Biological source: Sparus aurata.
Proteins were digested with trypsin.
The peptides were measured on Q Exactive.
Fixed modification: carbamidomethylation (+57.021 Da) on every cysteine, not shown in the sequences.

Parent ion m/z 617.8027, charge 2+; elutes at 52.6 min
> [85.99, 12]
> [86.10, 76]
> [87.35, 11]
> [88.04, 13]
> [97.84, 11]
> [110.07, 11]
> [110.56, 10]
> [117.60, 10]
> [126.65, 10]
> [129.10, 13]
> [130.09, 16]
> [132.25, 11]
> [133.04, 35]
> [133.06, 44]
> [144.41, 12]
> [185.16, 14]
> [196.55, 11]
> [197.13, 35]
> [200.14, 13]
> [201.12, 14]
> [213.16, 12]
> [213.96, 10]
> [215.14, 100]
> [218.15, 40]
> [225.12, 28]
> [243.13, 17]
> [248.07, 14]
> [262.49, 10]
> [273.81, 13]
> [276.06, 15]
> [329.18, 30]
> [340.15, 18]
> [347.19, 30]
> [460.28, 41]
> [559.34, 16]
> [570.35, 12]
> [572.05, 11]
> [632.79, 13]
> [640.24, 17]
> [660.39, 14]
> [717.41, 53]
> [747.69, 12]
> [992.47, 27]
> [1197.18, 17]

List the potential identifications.
* EIDCGTVLEAK, probability 99%

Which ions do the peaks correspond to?
L/I immonium at 86.10, D immonium at 88.04, y1-18 at 129.10, y1-17 at 130.09, C(cam) immonium at 133.04, internal VL-28 at 185.16, y2-18 at 200.14, y2-17 at 201.12, internal VL at 213.16, a2 at 215.14, y2 at 218.15, b2-18 at 225.12, b2 at 243.13, internal DC-28 at 248.07, internal DC at 276.06, y3-18 at 329.18, b3-18 at 340.15, y3 at 347.19, y4 at 460.28, y5 at 559.34, y6 at 660.39, y7 at 717.41, y9 at 992.47

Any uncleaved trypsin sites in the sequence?
None present.

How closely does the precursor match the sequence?
Calculation gives m/z 617.8028, hence an error of -0.2 ppm.

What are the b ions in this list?
b2.